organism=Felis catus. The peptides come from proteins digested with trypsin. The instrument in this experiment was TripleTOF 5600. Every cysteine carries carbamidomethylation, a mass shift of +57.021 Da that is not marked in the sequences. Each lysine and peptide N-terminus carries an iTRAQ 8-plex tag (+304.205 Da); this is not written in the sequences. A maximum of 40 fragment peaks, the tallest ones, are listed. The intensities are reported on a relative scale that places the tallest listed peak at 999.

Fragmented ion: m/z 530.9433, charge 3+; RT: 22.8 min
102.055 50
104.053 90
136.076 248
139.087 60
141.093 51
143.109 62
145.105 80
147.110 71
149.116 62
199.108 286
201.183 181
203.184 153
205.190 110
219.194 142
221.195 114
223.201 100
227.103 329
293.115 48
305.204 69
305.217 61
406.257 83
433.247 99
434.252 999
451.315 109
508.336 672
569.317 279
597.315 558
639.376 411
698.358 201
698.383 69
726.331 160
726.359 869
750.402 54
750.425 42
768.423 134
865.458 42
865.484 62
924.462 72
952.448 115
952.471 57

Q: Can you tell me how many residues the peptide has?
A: A total of 8 residues.

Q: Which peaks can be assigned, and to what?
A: 102.055 -> immonium E; 104.053 -> immonium M; 136.076 -> immonium Y; 199.108 -> int EP-CO; 227.103 -> int EP; 406.257 -> a1; 434.252 -> b1; 451.315 -> y1; 508.336 -> y2; 569.317 -> a2; 597.315 -> b2; 639.376 -> y3; 698.358 -> a3; 726.359 -> b3; 750.402 -> y4-H2O; 768.423 -> y4; 952.448 -> b5

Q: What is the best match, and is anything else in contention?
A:
  EYEPEMGK | high, 99%

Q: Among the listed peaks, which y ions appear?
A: y1, y2, y3 and y4.